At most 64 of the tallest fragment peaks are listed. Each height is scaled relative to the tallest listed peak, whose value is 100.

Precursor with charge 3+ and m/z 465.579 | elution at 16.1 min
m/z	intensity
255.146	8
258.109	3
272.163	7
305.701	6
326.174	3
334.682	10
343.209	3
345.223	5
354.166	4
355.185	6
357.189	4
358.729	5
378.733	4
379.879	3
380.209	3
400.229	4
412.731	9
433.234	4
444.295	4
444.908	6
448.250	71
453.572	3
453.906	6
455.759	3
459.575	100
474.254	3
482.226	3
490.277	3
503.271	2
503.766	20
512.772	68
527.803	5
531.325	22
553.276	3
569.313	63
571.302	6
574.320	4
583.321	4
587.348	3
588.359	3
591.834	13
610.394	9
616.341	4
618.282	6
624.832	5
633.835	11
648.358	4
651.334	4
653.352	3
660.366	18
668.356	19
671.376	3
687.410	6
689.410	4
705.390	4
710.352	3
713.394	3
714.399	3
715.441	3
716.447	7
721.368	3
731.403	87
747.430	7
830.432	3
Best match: QELEARPPMAPR
Probability: 0.99
Formula: C59H99N19O18S; Matched intensity: 59%; Bond coverage: 9 of 11; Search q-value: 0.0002; Taxon: Myxococcus xanthus; Precursor neutral mass: 1393.715 Da; Order taken from the database: A10-R12
Ions assigned:
| m/z | ion |
|---|---|
| 459.575 | parent-H2O^3+ |
| 448.250 | y8^2+ |
| 512.772 | y9^2+ |
| 569.313 | y10^2+ |
| 503.766 | y9-H2O^2+ |
| 668.356 | y6 |
| 633.835 | y11^2+ |
| 334.682 | y6^2+ |
| 412.731 | y7^2+ |
| 255.146 | y2-NH3 |
| 571.302 | y5 |
| 355.185 | b6-H2O^2+ |
| 624.832 | y11-H2O^2+ |
| 357.189 | internal EAR |
| 354.166 | b3-NH3 |
| 651.334 | y6-NH3 |
| 258.109 | b2 |
| 482.226 | b4-H2O |
| 474.254 | y4 |
| 343.209 | y3 |
| 710.352 | b6-NH3 |
| 553.276 | b10-H2O^2+ |
| 379.879 | y10^3+ |

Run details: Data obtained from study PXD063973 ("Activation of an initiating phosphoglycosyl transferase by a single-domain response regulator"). In terms of species, the sample is from Myxococcus xanthus DK 1622. Conditions of this sample: strain: DK1622 background; material: cells. Proteins were proteolysed with trypsin. Acquisition details: instrument Orbitrap Exploris 480, fragmentation HCD.